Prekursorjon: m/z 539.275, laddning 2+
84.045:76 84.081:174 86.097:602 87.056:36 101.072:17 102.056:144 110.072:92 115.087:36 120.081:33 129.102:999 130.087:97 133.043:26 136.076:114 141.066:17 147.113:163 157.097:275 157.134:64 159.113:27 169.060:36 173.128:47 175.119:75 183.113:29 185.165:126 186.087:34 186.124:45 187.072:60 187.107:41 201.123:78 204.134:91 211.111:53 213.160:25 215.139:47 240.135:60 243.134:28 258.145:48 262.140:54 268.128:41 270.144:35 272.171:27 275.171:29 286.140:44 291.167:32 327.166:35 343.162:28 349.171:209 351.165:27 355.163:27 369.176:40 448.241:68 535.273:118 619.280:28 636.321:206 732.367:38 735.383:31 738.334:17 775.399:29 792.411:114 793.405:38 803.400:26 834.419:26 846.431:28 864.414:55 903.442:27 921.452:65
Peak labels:
y1 147.113
y2 262.140
y3 349.171
y4 448.241
y5 535.273
y6 636.321
y7 735.383
y8 792.411
y9 921.452
b2 157.097
b3 286.140
b4 343.162
y1-NH3 130.087
y9-H2O 903.442
b3-H2O 268.128
a2 129.102
a3 258.145
internal SV-CO 159.113
internal EG-H2O 169.060
internal VT-CO 173.128
internal VT-H2O 183.113
internal EG 187.072
internal SV 187.107
internal VT 201.123
imm. E-H2O 84.045
imm. K-NH3 84.081
imm. E 102.056
Possible peptides:
  GVEGVTSVSDK	0.99
Mods: none
Elemental formula: C44H76N12O19
Matched intensity: 60%
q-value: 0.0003
Residues the ladder does not order: G1-V2

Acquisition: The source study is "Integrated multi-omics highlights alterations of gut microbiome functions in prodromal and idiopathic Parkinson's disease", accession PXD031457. The sample: organism: human gut metagenome; material: feces. Protease: trypsin. MS instrument: Q Exactive HF.